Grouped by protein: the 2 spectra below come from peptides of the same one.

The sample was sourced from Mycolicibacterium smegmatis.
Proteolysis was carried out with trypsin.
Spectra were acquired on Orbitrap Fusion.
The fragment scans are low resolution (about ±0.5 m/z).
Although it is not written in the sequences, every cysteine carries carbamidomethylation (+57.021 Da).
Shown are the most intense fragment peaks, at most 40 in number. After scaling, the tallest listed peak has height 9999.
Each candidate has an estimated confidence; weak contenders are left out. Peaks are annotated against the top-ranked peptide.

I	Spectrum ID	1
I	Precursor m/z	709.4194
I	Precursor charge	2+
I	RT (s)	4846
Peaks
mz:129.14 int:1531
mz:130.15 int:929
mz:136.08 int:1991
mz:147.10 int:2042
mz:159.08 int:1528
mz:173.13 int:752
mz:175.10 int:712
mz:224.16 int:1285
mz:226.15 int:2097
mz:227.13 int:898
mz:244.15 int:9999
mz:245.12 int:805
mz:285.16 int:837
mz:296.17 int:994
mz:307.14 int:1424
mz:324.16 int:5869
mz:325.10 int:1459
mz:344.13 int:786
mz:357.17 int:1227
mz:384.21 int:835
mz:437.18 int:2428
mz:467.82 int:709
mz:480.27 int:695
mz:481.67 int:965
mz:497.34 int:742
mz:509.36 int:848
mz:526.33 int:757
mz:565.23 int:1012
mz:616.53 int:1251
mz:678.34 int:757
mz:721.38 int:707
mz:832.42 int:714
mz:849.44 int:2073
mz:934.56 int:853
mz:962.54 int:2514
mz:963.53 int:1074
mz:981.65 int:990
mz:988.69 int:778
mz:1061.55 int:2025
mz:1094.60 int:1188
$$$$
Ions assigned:
mz,ion
147.10,y1
244.15,y2
357.17,y3
981.65,y9
1094.60,y10
616.53,y11^2+
324.16,b2
437.18,b3
565.23,b4
678.34,b5
849.44,b7
962.54,b8
1061.55,b9
129.14,y1-H2O
226.15,y2-H2O
307.14,b2-NH3
832.42,b7-NH3
296.17,a2
963.53,b8 M+1
Likeliest peptide: WHIQLGNIVIPK
Reliability: 0.99

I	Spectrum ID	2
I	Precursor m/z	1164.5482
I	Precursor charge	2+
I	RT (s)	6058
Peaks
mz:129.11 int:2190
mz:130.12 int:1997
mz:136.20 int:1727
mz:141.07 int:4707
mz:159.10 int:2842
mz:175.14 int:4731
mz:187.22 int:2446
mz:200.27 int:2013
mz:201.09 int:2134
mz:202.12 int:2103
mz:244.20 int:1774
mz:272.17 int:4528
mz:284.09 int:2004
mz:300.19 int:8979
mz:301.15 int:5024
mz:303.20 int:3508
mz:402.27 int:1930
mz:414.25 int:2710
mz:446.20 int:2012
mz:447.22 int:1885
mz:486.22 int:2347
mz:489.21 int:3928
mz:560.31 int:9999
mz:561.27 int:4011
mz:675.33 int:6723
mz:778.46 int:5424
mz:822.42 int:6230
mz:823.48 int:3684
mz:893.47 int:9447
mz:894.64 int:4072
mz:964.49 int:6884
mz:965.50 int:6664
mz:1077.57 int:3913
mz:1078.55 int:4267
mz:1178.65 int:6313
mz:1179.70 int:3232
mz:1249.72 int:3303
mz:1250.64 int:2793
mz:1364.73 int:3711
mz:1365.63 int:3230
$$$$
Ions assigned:
mz,ion
175.14,y1
303.20,y2
402.27,y3
489.21,y4
560.31,y5
675.33,y6
822.42,y7
893.47,y8
964.49,y9
1077.57,y10
1178.65,y11
1249.72,y12
1364.73,y13
300.19,b2
414.25,b3
272.17,a2
136.20,immonium Y
159.10,immonium W
561.27,y5 M+1
823.48,y7 M+1
894.64,y8 M+1
1179.70,y11 M+1
1250.64,y12 M+1
1365.63,y13 M+1
Likeliest peptide: LWNSDQGYDATLAAFDASVQR
Reliability: 0.99

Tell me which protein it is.
Aldo-keto reductase MSMEG_2408/MSMEI_2347 (MSMEG_2408, A0QV10).

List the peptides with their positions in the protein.
LWNSDQGYDATLAAFDASVQR (75-95), WHIQLGNIVIPK (218-229).

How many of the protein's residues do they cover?
Together they cover 33 out of 275 residues (12%).